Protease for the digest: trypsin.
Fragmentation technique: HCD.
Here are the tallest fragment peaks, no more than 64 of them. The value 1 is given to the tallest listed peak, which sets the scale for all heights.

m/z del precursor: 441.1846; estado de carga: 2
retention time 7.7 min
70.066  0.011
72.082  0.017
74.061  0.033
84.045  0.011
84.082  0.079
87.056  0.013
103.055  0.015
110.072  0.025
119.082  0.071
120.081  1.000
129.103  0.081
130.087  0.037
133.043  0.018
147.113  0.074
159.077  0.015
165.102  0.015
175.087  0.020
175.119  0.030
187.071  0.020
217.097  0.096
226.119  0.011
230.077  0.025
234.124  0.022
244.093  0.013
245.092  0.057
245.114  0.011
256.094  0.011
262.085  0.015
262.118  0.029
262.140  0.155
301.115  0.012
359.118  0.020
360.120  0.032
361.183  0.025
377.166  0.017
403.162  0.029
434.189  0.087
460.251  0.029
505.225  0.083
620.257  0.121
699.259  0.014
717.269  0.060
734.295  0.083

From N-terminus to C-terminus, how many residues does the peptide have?
8 residues in total.

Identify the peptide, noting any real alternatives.
FNDAGDDK (99%)

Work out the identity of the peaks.
84.082,K-NH3 immonium
87.056,N immonium
120.081,F immonium
129.103,y1-H2O
130.087,y1-NH3
147.113,y1
159.077,internal DA-CO
187.071,internal DA
230.077,internal ND
234.124,a2
244.093,internal DAG
245.092,b2-NH3
245.114,y2-NH3
262.118,b2
262.140,y2
301.115,internal NDA
359.118,internal DAGD
360.120,b3-NH3
377.166,y3
434.189,y4
505.225,y5
620.257,y6
717.269,y7-NH3
734.295,y7

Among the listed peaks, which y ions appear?
y1, y2, y3, y4, y5, y6 and y7.

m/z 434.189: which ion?
mz=434.189; ion=y4; description=the last 4 residues (GDDK), charge 1+